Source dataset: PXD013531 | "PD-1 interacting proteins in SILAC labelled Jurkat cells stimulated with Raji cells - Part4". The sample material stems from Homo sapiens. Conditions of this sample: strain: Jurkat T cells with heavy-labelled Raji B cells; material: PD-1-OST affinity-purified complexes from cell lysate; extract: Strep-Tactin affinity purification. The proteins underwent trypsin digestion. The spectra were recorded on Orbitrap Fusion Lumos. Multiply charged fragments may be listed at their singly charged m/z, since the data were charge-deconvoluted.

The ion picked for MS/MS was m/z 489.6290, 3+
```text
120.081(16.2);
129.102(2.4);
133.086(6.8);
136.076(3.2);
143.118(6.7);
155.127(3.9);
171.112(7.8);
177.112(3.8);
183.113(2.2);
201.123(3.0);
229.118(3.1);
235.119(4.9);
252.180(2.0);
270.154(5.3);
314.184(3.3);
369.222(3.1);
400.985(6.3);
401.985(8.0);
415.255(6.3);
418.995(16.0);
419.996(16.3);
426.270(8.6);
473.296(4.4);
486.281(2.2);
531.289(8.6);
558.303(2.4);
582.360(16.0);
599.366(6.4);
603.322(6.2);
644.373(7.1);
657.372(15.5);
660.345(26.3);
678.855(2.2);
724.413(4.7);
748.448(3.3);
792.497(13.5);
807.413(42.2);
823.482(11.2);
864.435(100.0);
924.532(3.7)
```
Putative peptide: EVLPHVPLGVIQR[Label:13C(6)15N(4)]
Confidence in the match: likely, 75%
Competing matches: something unlisted (long shot, 25%)
Fragment annotation: y5 = 582.36; b6-H2O = 657.37; y7 = 792.50; y3 = 426.27; b9-H2O = 924.53; b2 = 229.12; a2 = 201.12; b5-H2O = 558.30